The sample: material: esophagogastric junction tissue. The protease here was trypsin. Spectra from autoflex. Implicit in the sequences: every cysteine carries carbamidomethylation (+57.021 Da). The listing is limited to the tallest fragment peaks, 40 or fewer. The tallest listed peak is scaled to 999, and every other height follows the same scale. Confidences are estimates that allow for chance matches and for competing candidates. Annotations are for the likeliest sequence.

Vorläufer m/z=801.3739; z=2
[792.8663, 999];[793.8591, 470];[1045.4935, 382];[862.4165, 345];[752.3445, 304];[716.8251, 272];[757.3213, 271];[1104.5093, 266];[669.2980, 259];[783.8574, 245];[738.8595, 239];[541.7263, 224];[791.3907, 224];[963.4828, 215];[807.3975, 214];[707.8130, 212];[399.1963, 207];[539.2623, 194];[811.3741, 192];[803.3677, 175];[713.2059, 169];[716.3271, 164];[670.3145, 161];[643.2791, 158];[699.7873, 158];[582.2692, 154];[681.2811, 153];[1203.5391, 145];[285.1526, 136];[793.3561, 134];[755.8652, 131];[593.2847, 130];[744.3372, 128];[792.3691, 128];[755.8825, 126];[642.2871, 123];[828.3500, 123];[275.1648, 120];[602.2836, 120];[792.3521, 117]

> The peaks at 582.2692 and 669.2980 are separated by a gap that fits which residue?
The difference is 87.0288, which corresponds to serine (S), residue mass 87.0320.

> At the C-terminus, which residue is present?
It is lysine (K).

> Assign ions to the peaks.
582.2692 y5, 669.2980 y6, 811.3741 y8, 1045.4935 y10, 1203.5391 y12, 602.2836 y12++, 716.3271 y14++, 285.1526 b3, 399.1963 b4, 791.3907 b8, 862.4165 b9, 793.3561 y8-H2O, 593.2847 y12-H2O++, 707.8130 y14-NH3++, 539.2623 b6-H2O, 792.3691 prec-H2O++, 792.8663 prec-NH3++, 716.8251 y14++ M+1

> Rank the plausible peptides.
VANNTGPHAASCFGAK
Reliability: 0.99

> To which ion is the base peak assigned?
m/z 792.8663 corresponds to prec-NH3++, i.e. the whole peptide after loss of ammonia.

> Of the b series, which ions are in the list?
b3, b4, b8 and b9.

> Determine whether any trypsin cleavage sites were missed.
The peptide contains none.